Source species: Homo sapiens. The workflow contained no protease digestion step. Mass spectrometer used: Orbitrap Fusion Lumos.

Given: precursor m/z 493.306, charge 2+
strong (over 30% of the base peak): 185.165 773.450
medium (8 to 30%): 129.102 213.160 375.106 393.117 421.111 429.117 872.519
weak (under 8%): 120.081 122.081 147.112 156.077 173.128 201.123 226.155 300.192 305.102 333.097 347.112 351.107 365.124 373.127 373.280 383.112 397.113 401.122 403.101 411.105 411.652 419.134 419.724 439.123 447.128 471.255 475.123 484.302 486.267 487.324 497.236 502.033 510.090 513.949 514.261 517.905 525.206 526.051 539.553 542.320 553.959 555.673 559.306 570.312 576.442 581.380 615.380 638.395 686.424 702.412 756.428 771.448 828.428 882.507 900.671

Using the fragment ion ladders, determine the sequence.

The precursor sits at m/z 493.306 with charge 2+, so the neutral mass is 984.597 Da.

We read the y series from the C-terminus, starting from water plus a proton (19.018):
y1 147.112: +128.094 = K
y3 373.280: +226.168 = a mass that would fit L/I + L/I
y4 487.324: +114.044 = N
y5 615.380: +128.056 = Q
y6 686.424: +71.044 = A
y7 773.450: +87.026 = S
y8 872.519: +99.069 = V
Spacing between the final y ion and MH+: 113.09 = L/I

b series, reading in from the N-terminus, initial value a proton (1.007):
b2 213.160: +212.153 = a gap that could be L/I + V
b3 300.192: +87.032 = S

Sequence with mass gaps: LVSAQN<gap 226.168>K. I and L are not distinguished.

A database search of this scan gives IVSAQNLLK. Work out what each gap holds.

226.168 Da is LL, whose residues add up to 226.168.
Calculated mass 984.597 Da; observed 984.597 Da.

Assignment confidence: 0.99
Fragment assignments:
- 129.102: y1-18
- 147.112: y1
- 185.165: a2
- 213.160: b2
- 300.192: b3
- 373.280: y3
- 484.302: parent-18^2
- 487.324: y4
- 615.380: y5
- 686.424: y6
- 756.428: y7-17
- 773.450: y7
- 872.519: y8